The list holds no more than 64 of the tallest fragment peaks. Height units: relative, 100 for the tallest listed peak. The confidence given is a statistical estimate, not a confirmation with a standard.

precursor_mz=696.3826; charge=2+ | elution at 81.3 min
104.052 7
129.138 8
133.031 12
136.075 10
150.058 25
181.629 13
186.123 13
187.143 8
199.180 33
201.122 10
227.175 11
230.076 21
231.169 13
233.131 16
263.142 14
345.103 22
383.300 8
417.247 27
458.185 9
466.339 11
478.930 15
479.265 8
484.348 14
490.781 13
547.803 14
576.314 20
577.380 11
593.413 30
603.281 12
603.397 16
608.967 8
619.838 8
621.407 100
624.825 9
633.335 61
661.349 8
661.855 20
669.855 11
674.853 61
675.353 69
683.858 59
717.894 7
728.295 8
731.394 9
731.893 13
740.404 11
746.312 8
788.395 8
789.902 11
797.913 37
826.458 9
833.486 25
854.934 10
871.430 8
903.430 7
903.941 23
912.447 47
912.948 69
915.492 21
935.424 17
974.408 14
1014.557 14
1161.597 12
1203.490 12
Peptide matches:
1) IIGKPENYVM(+15.99)IV	0.55
Peak labels: Imm-M = 104.052, Imm-Y = 136.075, a2 = 199.180, b2 = 227.175, y2 = 231.169, b8 = 915.492, b9 = 1014.557, b10 = 1161.597

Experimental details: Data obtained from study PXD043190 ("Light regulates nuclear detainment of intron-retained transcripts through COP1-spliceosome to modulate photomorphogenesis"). Source organism: Arabidopsis thaliana. Sample details: genotype: DCS1 overexpression (YFP tag); treatment: immunoprecipitation bait DCS1 (YFP tag). Enzymatic digestion was performed using trypsin. For these measurements the instrument was Orbitrap Fusion and fragmentation was done by HCD.